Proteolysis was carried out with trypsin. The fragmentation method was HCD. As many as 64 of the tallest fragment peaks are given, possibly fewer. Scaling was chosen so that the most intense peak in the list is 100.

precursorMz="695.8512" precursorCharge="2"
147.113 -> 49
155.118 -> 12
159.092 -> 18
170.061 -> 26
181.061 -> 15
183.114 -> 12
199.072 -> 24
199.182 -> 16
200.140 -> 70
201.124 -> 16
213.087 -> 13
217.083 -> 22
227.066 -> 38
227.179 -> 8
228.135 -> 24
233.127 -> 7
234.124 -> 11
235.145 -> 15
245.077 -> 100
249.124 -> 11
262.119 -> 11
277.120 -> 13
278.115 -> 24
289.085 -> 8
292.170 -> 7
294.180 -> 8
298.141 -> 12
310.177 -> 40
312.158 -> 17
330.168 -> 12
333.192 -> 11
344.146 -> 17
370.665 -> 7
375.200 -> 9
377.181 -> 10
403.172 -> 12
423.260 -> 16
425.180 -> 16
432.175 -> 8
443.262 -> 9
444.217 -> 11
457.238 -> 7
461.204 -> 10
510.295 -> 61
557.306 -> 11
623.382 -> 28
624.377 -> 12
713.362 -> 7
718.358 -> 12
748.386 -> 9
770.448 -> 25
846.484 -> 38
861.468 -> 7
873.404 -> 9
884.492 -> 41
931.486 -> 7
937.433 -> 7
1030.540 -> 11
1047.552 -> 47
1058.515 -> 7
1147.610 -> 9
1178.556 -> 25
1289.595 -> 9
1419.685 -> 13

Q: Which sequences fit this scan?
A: EDVYNFISLYK (confidence 99%)

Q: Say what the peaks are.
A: {"y1": 147.113, "y2": 310.177, "y3": 423.260, "y4": 510.295, "y5": 623.382, "y6": 770.448, "y7": 884.492, "y8": 1047.552, "b2": 245.077, "b3": 344.146, "b2-H2O": 227.066, "a2": 217.083, "IS-H2O internal": 183.114, "IS internal": 201.124, "NF-CO internal": 234.124, "NF internal": 262.119, "YN internal": 278.115, "VYN internal": 377.181, "YNF internal": 425.180}